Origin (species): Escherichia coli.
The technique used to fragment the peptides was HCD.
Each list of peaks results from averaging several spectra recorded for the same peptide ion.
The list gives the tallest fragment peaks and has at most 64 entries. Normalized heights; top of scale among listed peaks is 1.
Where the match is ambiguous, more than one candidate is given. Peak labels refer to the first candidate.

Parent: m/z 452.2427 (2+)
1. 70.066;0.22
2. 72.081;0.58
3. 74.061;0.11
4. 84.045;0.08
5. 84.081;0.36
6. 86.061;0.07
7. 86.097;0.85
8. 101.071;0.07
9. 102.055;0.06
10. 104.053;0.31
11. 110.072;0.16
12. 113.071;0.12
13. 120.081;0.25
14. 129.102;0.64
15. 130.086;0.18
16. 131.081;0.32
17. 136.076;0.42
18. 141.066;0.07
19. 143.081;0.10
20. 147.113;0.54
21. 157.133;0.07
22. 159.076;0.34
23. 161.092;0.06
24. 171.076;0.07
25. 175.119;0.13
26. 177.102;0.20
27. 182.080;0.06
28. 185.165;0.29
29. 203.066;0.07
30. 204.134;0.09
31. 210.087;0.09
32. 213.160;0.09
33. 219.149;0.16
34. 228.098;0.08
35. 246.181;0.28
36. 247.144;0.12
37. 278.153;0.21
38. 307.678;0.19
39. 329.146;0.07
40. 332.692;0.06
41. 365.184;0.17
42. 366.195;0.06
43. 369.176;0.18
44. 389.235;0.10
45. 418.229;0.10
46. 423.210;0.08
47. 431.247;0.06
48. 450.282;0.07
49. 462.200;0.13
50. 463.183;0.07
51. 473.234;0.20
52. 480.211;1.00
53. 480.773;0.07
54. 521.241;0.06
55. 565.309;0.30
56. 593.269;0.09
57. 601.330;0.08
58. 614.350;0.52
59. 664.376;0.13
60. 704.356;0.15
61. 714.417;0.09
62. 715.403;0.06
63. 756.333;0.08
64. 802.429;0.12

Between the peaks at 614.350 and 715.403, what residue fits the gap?
The observed gap, 101.053, agrees with the residue mass of threonine (T), 101.048.

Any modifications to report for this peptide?
No, none.

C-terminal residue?
Lysine, written K.

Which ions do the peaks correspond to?
147.113 y1 +K, 246.181 y2 +V, 418.229 y4 +GD, 614.350 y6 +PV, 307.678 y6++, 715.403 y7 +T, 802.429 y8 +S, 129.102 y1-H2O, 130.086 y1-NH3, 171.076 b2-H2O, 369.176 b4-H2O, 74.061 a1, 161.092 a2, 70.066 Imm-P, 72.081 Imm-V, 84.081 Imm-K-NH3

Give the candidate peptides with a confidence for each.
TSTPVGDVK
Conf.: confident
Competing matches: nothing close

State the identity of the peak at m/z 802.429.
The m/z 802.429 peak is y8, meaning the last 8 residues (STPVGDVK), charge 1+.

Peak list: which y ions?
y1, y2, y4, y6, y7 and y8.

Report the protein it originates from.
3-oxoacyl-[acyl-carrier-protein] synthase 1 (fabB, P0A953), residues 300 to 308.